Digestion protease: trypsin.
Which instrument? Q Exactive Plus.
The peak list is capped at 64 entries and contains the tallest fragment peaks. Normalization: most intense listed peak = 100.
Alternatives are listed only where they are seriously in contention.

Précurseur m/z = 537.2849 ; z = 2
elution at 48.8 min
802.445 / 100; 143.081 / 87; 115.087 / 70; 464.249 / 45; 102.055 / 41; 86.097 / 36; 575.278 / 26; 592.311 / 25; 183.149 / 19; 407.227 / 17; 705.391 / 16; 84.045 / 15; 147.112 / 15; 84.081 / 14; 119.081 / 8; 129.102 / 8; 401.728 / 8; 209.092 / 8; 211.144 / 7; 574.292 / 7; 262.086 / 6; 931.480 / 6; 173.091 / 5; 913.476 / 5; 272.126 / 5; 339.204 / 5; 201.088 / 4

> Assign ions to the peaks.
147.11,y1
407.23,y3
464.25,y4
592.31,y5
705.39,y6
802.45,y7
401.73,y7^2
931.48,y8
143.08,b2
272.13,b3
129.10,y1-18
575.28,y5-17
913.48,y8-18
115.09,a2
173.09,AE-28 internal
183.15,PI-28 internal
201.09,AE internal
211.14,PI internal
339.20,PIQ internal
84.05,imm. E-18
84.08,imm. K-17
86.10,imm. L/I
102.06,imm. E

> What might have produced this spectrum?
AAEPIQGPYK
Chance of being right: 0.99

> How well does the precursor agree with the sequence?
m/z (calc) = 537.2849; error = -0.1 ppm.